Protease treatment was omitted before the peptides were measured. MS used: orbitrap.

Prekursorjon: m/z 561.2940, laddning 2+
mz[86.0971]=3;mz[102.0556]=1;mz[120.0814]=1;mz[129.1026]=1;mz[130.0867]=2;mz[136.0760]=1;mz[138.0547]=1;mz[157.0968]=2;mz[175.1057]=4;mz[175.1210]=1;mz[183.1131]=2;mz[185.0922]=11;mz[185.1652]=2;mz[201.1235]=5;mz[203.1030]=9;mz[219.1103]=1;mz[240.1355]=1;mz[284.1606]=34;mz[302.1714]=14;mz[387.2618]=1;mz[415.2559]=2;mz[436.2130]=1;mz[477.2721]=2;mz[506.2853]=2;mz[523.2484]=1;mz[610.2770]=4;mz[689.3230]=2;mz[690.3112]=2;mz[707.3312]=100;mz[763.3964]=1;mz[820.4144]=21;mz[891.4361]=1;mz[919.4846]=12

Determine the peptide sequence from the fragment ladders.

Precursor neutral mass is 1120.573 Da (m/z 561.2940, charge state 2+).

y ions: C-terminus first, starting mass water plus a proton (19.018):
y1 175.1210: +156.1032 = R
y 436.2130: +261.0920 = a gap that could be F + N, or M(+15.99) + N
y 523.2484: +87.0354 = S
y 610.2770: +87.0286 = S
y 707.3312: +97.0542 = P
y 820.4144: +113.0832 = L/I
y 919.4846: +99.0702 = V
The last y ion falls 202.10 short of MH+, which corresponds to a gap that could be A + M, or C + V, or T + T

b series read N-terminus first; origin at a proton (1.007):
b2 203.1030: +202.0957 = a gap that could be A + M, or C + V, or T + T
b3 302.1714: +99.0684 = V
b4 415.2559: +113.0845 = L/I

What the steps support is (202.0957 Da)VLPSS(261.0920 Da)R; they leave the rest open. L stands for leucine or isoleucine, which have the same mass.

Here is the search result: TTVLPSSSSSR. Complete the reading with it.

Gap 202.0957 -> TT (202.095)
Gap 261.0920 -> SSS (261.096)
The whole peptide comes to 1120.572 Da, against 1120.573 measured.

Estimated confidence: 99%
Ions assigned:
175.1210 y1
436.2130 y4
523.2484 y5
610.2770 y6
707.3312 y7
820.4144 y8
919.4846 y9
203.1030 b2
302.1714 b3
415.2559 b4
689.3230 y7-18
690.3112 y7-17
185.0922 b2-18
284.1606 b3-18
175.1057 a2
387.2618 a4
183.1131 int TV-18
201.1235 int TV
86.0971 L/I immonium